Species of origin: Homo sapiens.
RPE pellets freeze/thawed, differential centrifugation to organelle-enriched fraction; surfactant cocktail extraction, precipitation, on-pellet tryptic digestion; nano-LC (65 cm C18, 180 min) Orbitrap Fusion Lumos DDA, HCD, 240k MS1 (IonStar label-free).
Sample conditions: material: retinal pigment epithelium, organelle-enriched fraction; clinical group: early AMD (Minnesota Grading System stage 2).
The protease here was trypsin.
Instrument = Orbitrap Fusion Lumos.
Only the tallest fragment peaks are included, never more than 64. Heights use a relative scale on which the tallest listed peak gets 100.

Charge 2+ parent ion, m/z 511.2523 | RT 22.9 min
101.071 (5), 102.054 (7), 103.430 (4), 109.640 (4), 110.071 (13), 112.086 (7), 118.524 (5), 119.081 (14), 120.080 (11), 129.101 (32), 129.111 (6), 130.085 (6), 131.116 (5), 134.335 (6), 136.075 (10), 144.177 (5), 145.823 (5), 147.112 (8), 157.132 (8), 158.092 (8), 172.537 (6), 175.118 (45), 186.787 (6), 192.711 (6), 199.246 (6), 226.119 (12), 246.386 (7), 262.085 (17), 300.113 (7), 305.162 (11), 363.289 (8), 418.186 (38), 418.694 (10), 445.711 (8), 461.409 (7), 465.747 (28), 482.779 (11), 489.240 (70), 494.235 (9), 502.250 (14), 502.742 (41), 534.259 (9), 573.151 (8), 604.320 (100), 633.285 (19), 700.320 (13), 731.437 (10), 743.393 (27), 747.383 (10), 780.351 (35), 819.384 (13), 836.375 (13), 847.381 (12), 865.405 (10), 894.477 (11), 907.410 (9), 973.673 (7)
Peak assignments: 175.118 y1; 604.320 y5; 262.085 b2; 418.186 b3; 700.320 b6; 847.381 b7; 158.092 y1-NH3; 305.162 y2-NH3; 743.393 y6-NH3; 502.250 prec-H2O^2; 502.742 prec-NH3^2; 101.071 Imm-Q; 112.086 Imm-R-NH3; 120.080 Imm-F
Best candidate: TC(cam)RPGQFR (0.95)
Modifications: carbamidomethylation on C2; Calculated monoisotopic mass: 1020.4923 Da; Matched intensity: 41%; Source protein: Low-density lipoprotein receptor-related protein 2 (LRP2, P98164); Protein's organism: Homo sapiens; Observed mass: 1020.490 Da